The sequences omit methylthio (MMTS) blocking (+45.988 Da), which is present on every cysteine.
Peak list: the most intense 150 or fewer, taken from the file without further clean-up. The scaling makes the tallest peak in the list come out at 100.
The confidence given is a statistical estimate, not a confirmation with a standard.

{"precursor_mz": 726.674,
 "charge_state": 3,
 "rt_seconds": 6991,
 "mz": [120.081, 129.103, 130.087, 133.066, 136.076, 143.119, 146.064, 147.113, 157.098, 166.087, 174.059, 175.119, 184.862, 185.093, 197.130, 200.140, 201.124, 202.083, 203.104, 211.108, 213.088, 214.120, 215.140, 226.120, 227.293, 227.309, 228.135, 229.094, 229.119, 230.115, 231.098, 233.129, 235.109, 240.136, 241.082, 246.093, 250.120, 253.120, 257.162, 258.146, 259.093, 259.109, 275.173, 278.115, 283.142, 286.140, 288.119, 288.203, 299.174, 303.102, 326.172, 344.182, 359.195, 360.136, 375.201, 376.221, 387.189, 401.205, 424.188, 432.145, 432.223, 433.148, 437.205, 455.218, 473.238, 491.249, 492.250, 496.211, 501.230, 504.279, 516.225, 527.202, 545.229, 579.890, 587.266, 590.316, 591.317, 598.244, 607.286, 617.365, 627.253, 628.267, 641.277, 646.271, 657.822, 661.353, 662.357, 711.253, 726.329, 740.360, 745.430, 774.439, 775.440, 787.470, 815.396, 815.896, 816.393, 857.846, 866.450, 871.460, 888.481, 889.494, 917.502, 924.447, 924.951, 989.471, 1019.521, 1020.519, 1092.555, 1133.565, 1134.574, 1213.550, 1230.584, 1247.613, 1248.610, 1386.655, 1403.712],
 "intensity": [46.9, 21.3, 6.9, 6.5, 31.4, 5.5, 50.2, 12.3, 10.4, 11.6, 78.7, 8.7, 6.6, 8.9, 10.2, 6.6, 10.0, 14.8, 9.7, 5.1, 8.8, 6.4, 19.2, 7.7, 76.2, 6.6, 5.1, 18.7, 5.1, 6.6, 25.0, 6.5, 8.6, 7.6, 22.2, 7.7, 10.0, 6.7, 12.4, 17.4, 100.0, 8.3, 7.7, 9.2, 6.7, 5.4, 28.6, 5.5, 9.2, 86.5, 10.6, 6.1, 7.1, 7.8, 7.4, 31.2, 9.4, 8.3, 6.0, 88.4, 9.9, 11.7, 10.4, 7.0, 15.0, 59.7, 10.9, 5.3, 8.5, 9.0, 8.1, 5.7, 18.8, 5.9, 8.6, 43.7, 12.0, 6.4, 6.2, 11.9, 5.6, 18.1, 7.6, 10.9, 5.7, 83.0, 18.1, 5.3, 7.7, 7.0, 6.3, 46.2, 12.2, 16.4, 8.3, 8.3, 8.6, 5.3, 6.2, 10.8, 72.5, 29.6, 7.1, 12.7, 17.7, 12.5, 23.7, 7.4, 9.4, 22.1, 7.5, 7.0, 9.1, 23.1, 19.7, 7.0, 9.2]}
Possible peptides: {"[Acetyl]-MEEITEGVNNMNLAVDTQK": "99%"}
Molecular formula: C89H148N24O35S2 | Explained intensity: 67% | Bond coverage: 16 of 18 | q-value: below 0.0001 | Source protein: Alba DNA/RNA-binding protein (IRP5, Q9LP53) | Protein positions: 1-19 | Neutral mass: 2177.000 Da | Order taken from the database: T5-E6, G7-V8
Peak labels:
* 147.113 = y1 +K
* 275.173 = y2 +Q
* 376.221 = y3 +T
* 491.249 = y4 +D
* 590.316 = y5 +V
* 661.353 = y6 +A
* 774.439 = y7 +L
* 888.481 = y8 +N
* 1019.521 = y9 +M
* 1133.565 = y10 +N
* 1247.613 = y11 +N
* 1403.712 = y13 +GV
* 174.059 = b1 +[Acetyl]-M
* 303.102 = b2 +E
* 432.145 = b3 +E
* 545.229 = b4 +I
* 129.103 = y1-H2O
* 130.087 = y1-NH3
* 257.162 = y2-H2O
* 258.146 = y2-NH3
* 359.195 = y3-NH3
* 473.238 = y4-H2O
* 871.460 = y8-NH3
* 1230.584 = y11-NH3
* 628.267 = b5-H2O
* 146.064 = a1
* 157.098 = int(GV)
* 197.130 = int(IT-H2O)
* 200.140 = int(NL-CO)
* 203.104 = int(TE-CO)
* 213.088 = int(TE-H2O)
* 214.120 = int(VN)
* 215.140 = int(IT)
* 228.135 = int(NL)
* 229.094 = int(NN)
* 230.115 = int(TQ)
* 231.098 = int(TE)
* 241.082 = int(EE-H2O)
* 246.093 = int(NM)
* 259.093 = int(EE)
* 286.140 = int(EGV)
* 288.119 = int(TEG)
* 299.174 = int(NLA)
* 326.172 = int(EIT-H2O)
* 344.182 = int(EIT)
* 360.136 = int(NNM)
* 387.189 = int(TEGV)
* 401.205 = int(ITEG)
* 433.148 = b3 M+1
* 492.250 = y4 M+1
* 591.317 = y5 M+1
* 662.357 = y6 M+1
* 775.440 = y7 M+1
* 1020.519 = y9 M+1
* 1134.574 = y10 M+1
* 1248.610 = y11 M+1

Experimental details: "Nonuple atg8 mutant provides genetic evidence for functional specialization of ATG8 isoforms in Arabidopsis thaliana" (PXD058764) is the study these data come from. Organism: Arabidopsis thaliana. The sample: strain: Col-0; material: seedlings, 7-day-old; extract: streptavidin pull-down of biotinylated proteins, on-bead trypsin digest. The protease here was trypsin. Spectra were acquired by HCD fragmentation; the instrument was Orbitrap Exploris 480.